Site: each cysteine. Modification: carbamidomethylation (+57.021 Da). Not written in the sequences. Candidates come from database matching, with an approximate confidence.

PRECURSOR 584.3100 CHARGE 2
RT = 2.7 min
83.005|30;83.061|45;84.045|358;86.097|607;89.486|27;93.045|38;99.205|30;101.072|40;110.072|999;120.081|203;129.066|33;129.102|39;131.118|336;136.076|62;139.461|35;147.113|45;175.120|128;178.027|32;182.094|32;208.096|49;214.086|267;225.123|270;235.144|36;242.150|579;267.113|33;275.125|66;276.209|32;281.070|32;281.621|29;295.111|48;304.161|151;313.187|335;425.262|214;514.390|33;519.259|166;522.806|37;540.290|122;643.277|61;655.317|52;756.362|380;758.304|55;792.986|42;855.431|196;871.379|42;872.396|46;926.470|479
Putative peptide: QLAETNHLNK - 0.90
Formula: C49H82N16O17
Precursor error: +0.9 ppm
Bond coverage: 3 of 9
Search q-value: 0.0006
Order not shown by the fragments: Q1-L2, E4-N9
Matched peaks:
83.005|30 "?";83.061|45 "?";84.045|358 "imm(E-H2O)";86.097|607 "imm(L/I)";89.486|27 "?";93.045|38 "?";99.205|30 "?";101.072|40 "a1";110.072|999 "imm(H)";120.081|203 "?";129.066|33 "?";129.102|39 "y1-H2O";131.118|336 "?";136.076|62 "?";139.461|35 "?";147.113|45 "y1";175.120|128 "?";178.027|32 "?";182.094|32 "?";208.096|49 "?";214.086|267 "?";225.123|270 "b2-NH3";235.144|36 "?";242.150|579 "b2";267.113|33 "?";275.125|66 "?";276.209|32 "?";281.070|32 "?";281.621|29 "?";295.111|48 "?";304.161|151 "?";313.187|335 "b3";425.262|214 "?";514.390|33 "?";519.259|166 "?";522.806|37 "?";540.290|122 "?";643.277|61 "?";655.317|52 "?";756.362|380 "?";758.304|55 "?";792.986|42 "?";855.431|196 "y7";871.379|42 "?";872.396|46 "?";926.470|479 "y8"

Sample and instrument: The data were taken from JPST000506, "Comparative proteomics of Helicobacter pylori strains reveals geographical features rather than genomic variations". Sample details: organism: Helicobacter pylori. Cleavage enzyme: trypsin.